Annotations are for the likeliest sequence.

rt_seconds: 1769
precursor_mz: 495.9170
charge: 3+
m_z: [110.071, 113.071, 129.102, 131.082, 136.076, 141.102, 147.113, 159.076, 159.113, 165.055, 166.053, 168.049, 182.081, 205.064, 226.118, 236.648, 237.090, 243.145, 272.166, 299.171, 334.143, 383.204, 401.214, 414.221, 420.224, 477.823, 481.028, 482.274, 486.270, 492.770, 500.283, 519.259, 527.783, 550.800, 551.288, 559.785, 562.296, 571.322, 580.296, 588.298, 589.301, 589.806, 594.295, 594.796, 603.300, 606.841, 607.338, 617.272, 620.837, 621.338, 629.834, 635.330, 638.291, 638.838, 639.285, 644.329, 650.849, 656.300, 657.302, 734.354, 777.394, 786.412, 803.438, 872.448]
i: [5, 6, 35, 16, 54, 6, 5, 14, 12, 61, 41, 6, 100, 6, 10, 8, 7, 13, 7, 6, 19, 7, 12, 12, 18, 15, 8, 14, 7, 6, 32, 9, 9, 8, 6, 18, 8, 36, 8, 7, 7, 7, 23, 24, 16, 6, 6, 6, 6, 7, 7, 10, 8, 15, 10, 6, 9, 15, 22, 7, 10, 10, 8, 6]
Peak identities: y1 at 182.081, Imm-Y at 136.076, b6 at 571.322, b5 at 500.283, b12-H2O 2+ isotope at 594.796, b12-H2O 2+ at 594.295, int M(ox)SV at 334.143, b11 2+ at 559.785, b12 2+ at 603.300, a2 at 131.082, b2 at 159.076, b5-H2O at 482.274, int NK at 243.145, b4 at 401.214, b8 at 786.412, b4-H2O at 383.204, b10 2+ at 486.270, int GM(ox) at 205.064
Best candidate: GTNKVASQKGM(ox)SVY (prob. 99%)
Modifications: oxidation on M11
Formula: C62H104N18O22S
Theoretical neutral mass: 1484.7293 Da
Error: -0.1 ppm
Explained intensity: 45%
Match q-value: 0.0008
Taxon: Homo sapiens
Precursor neutral mass: 1484.729 Da

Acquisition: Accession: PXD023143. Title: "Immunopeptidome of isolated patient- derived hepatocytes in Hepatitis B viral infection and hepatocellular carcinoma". Sampled organism(s): Homo sapiens. The sample: extract: HLA-I bound peptides (immunoprecipitation). These are peptides measured without any protease digest. Instrument = Orbitrap Fusion Lumos; fragmentation = HCD.